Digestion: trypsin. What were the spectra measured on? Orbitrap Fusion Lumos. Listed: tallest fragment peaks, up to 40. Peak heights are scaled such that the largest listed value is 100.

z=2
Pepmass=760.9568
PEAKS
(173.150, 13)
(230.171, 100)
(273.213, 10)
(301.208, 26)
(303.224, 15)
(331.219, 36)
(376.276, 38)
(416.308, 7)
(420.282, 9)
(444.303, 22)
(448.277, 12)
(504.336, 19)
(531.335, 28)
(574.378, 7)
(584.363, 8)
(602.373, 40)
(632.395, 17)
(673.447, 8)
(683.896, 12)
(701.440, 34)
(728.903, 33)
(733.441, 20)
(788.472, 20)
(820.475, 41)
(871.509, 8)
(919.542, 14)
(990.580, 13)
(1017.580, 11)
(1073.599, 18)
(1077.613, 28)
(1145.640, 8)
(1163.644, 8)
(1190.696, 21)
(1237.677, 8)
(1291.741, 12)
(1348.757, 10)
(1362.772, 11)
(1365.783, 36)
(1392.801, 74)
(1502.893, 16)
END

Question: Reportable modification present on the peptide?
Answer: Yes, this peptide carries a TMT 6/10/11-plex tag on the N-terminus and a TMT 6/10/11-plex tag on K10.

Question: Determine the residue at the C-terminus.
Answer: Lysine (K)

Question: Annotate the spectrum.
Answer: 376.276 y1, 504.336 y2, 632.395 y3, 733.441 y4, 820.475 y5, 919.542 y6, 990.580 y7, 1077.613 y8, 1190.696 y9, 331.219 b1, 444.303 b2, 531.335 b3, 602.373 b4, 701.440 b5, 788.472 b6, 1017.580 b8, 1145.640 b9, 584.363 b4-H2O, 871.509 b7-H2O, 303.224 a1, 416.308 a2, 574.378 a4, 673.447 a5, 230.171 tag ion

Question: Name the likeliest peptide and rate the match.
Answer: (tmt)-TLSAVSTQQK(tmt)
Probability: 99%
Could also be: nothing close